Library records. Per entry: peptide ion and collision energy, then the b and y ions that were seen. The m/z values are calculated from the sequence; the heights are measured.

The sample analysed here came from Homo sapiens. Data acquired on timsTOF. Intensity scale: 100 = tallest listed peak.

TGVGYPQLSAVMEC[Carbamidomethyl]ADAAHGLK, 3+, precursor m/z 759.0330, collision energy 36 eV
258.145 34 b3
315.166 67 b4
317.218 43 y3
391.711 38 y8++
454.277 33 y4
471.727 36 y9++
478.230 33 b5
525.314 21 y5
536.248 52 y10++
575.282 21 b6
596.352 35 y6
601.768 49 y11++
651.302 15 y12++
686.821 32 y13++
703.341 25 b7
711.378 13 y7
730.337 39 y14++
782.416 24 y8
786.879 16 y15++
816.425 34 b8
850.908 16 y16++
899.435 100 y17++
903.457 19 b9
942.446 21 y9
974.494 26 b10
980.966 23 y18++
1008.451 11 b20++
1009.477 16 y19++
1059.011 34 y20++
1071.489 26 y10
1073.563 30 b11
1087.522 11 y21++
1202.529 28 y11
1301.598 27 y12
1372.635 17 y13
1459.667 46 y14

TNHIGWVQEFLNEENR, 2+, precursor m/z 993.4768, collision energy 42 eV
289.162 38 y2
353.157 29 b3
466.241 100 b4
523.262 25 b5
709.342 22 b6
774.374 34 y6
808.410 52 b7
921.442 38 y7
1277.612 24 y10
1520.713 23 y12

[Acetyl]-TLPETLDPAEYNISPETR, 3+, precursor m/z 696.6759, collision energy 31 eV
490.246 80 y8++
554.767 86 y9++
584.293 63 b5
697.377 60 b6
803.391 40 y14++
812.404 45 b7
816.421 100 y7
916.439 14 y16++
979.484 32 y8
980.494 62 b9
1109.536 26 b10
1272.599 49 b11

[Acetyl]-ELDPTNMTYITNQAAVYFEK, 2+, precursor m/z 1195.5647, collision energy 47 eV
276.155 79 y2
400.171 64 b3
423.224 100 y3
586.287 96 y4
685.356 32 y5
712.315 39 b6
756.393 64 y6
827.430 37 y7
843.355 68 b7
944.403 37 b8
955.488 84 y8
1069.531 45 y9
1107.466 74 b9
1170.579 49 y10
1220.550 28 b10
1283.663 51 y11
1321.598 82 b11
1547.774 20 y13
1634.737 43 b14

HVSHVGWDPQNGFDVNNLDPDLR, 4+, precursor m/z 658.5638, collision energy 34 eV
288.203 64 y2
324.167 69 b3
403.230 23 y3
459.714 95 b8++
461.226 82 b4
500.283 100 y4
508.241 43 b9++
528.278 60 y9++
560.294 69 b5
572.270 94 b10++
615.310 85 y5
617.315 65 b6
629.292 83 b11++
657.802 43 b12++
728.394 83 y6
788.850 81 b14++
803.395 54 b7
838.384 90 b15++
842.437 32 y7
857.413 90 y15++
895.406 80 b16++
918.422 70 b8
956.480 83 y8
1015.474 78 b9
1055.548 67 y9
1066.483 52 b19++
1143.533 52 b10
1154.541 23 y20++
1170.575 64 y10
1317.643 43 y11

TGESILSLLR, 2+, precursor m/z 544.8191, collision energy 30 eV
288.119 21 b3
288.203 14 y2
375.151 13 b4
401.287 13 y3
488.235 15 b5
488.319 60 y4
601.319 6 b6
601.403 100 y5
714.487 22 y6
801.435 6 b8
801.519 32 y7
914.519 6 b9
930.562 9 y8
987.583 9 y9

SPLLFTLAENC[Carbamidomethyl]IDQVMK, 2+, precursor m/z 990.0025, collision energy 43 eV
278.153 20 y2
298.176 100 b3
377.222 35 y3
411.260 28 b4
505.280 18 y4
558.329 20 b5
620.307 36 y5
659.376 31 b6
772.460 22 b7
843.497 50 b8
893.422 30 y7
972.540 30 b9
1007.465 12 y8
1136.507 16 y9
1207.545 16 y10
1246.614 18 b11
1320.629 29 y11
1421.676 29 y12
1568.745 31 y13

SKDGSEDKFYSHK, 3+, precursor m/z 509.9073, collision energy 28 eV
341.171 72 y5++
371.204 75 y3
462.732 66 y7++
475.215 47 b5
534.267 56 y4
570.770 70 y9++
599.280 52 y10++
656.794 100 y11++
681.336 35 y5
719.284 46 b7
924.457 35 y7
994.448 57 b9

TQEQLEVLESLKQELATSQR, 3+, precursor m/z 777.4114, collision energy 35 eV
230.114 19 b2
359.156 30 b3
390.210 39 y3
487.215 17 b4
491.257 21 y4
530.791 30 y9++
562.294 17 y5
587.333 9 y10++
600.299 42 b5
630.849 29 y11++
695.370 29 y12++
729.341 34 b6
801.446 21 y14++
804.421 28 y7
828.410 28 b7
828.428 24 b14++
865.968 10 y15++
884.970 18 b15++
922.510 51 y16++
932.480 27 y8
986.539 20 y17++
1051.060 100 y18++
1060.575 7 y9
1070.536 13 b9
1260.691 28 y11

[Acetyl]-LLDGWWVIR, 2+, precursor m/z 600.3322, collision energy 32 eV
288.203 63 y2
384.213 90 b3
387.271 61 y3
441.234 19 b4
573.351 54 y4
627.314 56 b5
759.430 32 y5
813.393 65 b6
816.452 92 y6
931.478 100 y7
1044.562 23 y8

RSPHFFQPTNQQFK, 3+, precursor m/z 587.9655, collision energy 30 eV
239.630 64 b4++
294.181 100 y2
341.193 62 b3
386.698 75 b6++
422.240 22 y3
431.725 92 y7++
450.727 85 b7++
478.252 74 b4
550.298 18 y4
625.320 78 b5
664.341 25 y5
670.828 39 b11++
759.878 62 y12++
765.389 41 y6
772.389 57 b6
862.442 25 y7
900.448 36 b7
990.500 42 y8
1137.569 22 y9

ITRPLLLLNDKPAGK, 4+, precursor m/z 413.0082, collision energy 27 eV
372.224 64 y4
468.293 67 b4
500.319 51 y5
581.377 100 b5
591.366 63 y11++
694.461 48 b6
729.389 42 y7